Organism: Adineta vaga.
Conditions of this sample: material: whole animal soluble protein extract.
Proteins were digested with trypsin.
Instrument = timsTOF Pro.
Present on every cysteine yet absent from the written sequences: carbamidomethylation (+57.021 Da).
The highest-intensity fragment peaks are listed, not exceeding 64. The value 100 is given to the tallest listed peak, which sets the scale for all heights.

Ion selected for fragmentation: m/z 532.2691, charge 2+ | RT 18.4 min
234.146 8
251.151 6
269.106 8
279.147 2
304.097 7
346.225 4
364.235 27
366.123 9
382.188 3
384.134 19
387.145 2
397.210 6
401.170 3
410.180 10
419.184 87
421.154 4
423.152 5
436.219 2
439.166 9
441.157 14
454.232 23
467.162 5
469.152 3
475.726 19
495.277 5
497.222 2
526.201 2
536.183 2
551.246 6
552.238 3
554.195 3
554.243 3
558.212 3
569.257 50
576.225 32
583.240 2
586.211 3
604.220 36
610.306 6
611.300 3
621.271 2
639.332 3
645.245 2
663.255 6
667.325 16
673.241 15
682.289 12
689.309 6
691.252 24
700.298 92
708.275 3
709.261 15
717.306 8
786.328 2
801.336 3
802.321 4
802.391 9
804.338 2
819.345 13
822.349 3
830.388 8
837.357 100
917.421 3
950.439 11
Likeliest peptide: IIHMDGYSK [very strong]
Formula: C47H74N12O14S; Matched intensity: 72%; Backbone bonds with an ion: 8 of 8
Peaks accounted for:
mz,ion
234.146,y2 +SK
397.210,y3 +Y
454.232,y4 +G
569.257,y5 +D
700.298,y6 +M
837.357,y7 +H
419.184,y7^2
950.439,y8 +I
475.726,y8^2
364.235,b3 +IIH
495.277,b4 +M
610.306,b5 +D
667.325,b6 +G
830.388,b7 +Y
917.421,b8 +S
436.219,y4-H2O
551.246,y5-H2O
682.289,y6-H2O
819.345,y7-H2O
410.180,y7-H2O^2
346.225,b3-H2O
639.332,a6
802.391,a7
251.151,internal IH
269.106,internal HM
304.097,internal MDG
384.134,internal HMD
423.152,internal DGYS
441.157,internal HMDG
467.162,internal MDGY
497.222,internal IHMD